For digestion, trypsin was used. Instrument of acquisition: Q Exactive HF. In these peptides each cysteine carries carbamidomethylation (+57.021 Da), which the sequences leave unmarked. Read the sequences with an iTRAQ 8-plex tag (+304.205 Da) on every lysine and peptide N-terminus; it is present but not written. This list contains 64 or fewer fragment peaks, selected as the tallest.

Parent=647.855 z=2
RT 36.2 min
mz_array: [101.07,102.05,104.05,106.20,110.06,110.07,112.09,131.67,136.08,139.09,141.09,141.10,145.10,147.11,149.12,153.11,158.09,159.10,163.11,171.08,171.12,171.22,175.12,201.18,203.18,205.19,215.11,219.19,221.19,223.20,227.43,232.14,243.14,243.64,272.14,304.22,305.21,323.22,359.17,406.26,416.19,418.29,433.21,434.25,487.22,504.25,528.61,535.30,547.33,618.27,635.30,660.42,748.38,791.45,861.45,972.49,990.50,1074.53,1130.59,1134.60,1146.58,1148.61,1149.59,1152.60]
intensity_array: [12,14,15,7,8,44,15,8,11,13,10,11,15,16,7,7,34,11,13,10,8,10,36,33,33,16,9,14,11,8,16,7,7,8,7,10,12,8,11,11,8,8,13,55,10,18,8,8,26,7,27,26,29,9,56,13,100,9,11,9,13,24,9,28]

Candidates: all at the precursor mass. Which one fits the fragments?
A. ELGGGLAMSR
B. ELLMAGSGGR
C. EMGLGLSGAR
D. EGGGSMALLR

B; ELLMAGSGGR.

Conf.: 99%
Assigned peaks: 102.05 -> Imm-E, 104.05 -> Imm-M, 112.09 -> Imm-R-NH3, 158.09 -> y1-NH3, 175.12 -> y1, 215.11 -> y2-NH3, 232.14 -> y2, 272.14 -> y3-NH3, 305.21 -> intact tag, 359.17 -> y4-NH3, 406.26 -> a1, 416.19 -> y5-NH3, 433.21 -> y5, 434.25 -> b1, 487.22 -> y6-NH3, 504.25 -> y6, 547.33 -> b2, 618.27 -> y7-NH3, 635.30 -> y7, 660.42 -> b3, 748.38 -> y8, 791.45 -> b4, 861.45 -> y9